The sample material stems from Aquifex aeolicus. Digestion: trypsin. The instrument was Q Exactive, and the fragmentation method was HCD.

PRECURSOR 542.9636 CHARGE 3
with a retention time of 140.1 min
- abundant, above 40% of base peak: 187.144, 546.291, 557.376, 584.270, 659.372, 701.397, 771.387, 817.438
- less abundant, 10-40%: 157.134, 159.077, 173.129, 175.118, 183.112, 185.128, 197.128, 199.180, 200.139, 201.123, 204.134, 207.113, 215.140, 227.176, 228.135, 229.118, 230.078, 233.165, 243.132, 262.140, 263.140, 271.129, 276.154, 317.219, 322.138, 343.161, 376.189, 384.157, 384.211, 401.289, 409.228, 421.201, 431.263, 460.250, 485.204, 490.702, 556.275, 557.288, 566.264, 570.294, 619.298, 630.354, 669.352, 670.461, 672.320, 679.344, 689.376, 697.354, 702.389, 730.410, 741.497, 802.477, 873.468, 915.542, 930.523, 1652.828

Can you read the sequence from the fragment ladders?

Precursor at m/z 542.9636 and 3+, hence neutral mass 1625.869 Da.

Starting from water plus a proton (19.018), the y series reads from the C-terminus:
y2 204.134: +185.116 = a gap, perhaps G + K
y3 317.219: +113.085 = L/I
y4 431.263: +114.044 = N
y5 546.291: +115.028 = D
y6 659.372: +113.081 = L/I
y7 730.410: +71.038 = A
y8 817.438: +87.028 = S
y9 930.523: +113.085 = L/I
Subtracting the last y ion from MH+: 696.35 = a gap of unknown composition

The b ions, taken from the N-terminus, build up from a proton (1.007):
b2 159.077: +158.070 = a gap, perhaps A + S, or G + T
b3 322.138: +163.061 = Y
b4 485.204: +163.066 = Y
b5 584.270: +99.066 = V
b6 697.354: +113.084 = L/I

So far the sequence reads [158.070 Da]YYVLLSALDNL[185.116 Da], with masses in place of the unread parts. L stands for leucine or isoleucine, which have the same mass.

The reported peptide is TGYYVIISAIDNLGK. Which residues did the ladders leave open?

The gap of 158.070 is TG, calculated 158.069.
The gap of 185.116 is GK, calculated 185.116.
Peptide mass: 1625.866 Da (calculated).

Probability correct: 99%
Assignments: {"b2+": 159.08, "y2+": 204.13, "y3+": 317.22, "b3+": 322.14, "int. IDN": 343.16, "int. GYY": 384.16, "y8++": 409.23, "y4+": 431.26, "b4+": 485.20, "y5+": 546.29, "a5+": 556.28, "b5-H2O+": 566.26, "b5+": 584.27, "y6+": 659.37, "b6-H2O+": 679.34, "b6+": 697.35, "y7+": 730.41, "y8+": 817.44, "y9+": 930.52}